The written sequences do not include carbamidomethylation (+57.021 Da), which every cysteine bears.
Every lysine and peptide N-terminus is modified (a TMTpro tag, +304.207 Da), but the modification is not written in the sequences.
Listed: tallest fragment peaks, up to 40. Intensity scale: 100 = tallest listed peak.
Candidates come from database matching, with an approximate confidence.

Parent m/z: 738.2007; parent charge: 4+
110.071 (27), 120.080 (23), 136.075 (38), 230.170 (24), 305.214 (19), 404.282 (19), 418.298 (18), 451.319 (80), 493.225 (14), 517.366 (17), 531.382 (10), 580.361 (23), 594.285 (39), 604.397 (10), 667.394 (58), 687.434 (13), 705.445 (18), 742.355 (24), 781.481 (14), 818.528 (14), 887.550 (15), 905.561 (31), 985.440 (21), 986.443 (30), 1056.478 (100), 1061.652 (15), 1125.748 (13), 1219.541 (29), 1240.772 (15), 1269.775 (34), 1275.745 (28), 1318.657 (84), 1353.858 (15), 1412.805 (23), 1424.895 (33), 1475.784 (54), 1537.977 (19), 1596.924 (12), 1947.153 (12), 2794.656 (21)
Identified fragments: imm(H) (110.071); whole tag (305.214); b(1) (404.282); y(1) (451.319); b(2) (517.366); b(3) (604.397); b(4)-H2O (687.434); b(4) (705.445); b(5) (818.528); b(6)-H2O (887.550); b(6) (905.561); b(8) (1061.652); y(4) (1125.748); y(5) (1240.772); b(10) (1275.745); y(6) (1353.858); b(11) (1412.805); y(7) (1424.895); y(8) (1537.977); b(13) (1596.924)
Proposed peptide: VISTLSVGVDHLALDEIKK (confidence 0.99)
PTMs: only the fixed ones | Molecular formula: C115[13C]21H232N26[15N]6O38 | Calculated monoisotopic mass: 2948.7732 Da | Backbone bonds with an ion: 14 of 18 | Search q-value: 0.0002 | From protein: Glyoxylate reductase/hydroxypyruvate reductase (Grhpr, Q91Z53) | Location: 77-95 | Taxon: Mus musculus

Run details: Biological source: Mus musculus. Conditions of this sample: material: chondrocytes; extract: total protein (unenriched); fraction: 03. The protein sample was treated with trypsin for digestion. Spectra from Orbitrap Fusion Lumos.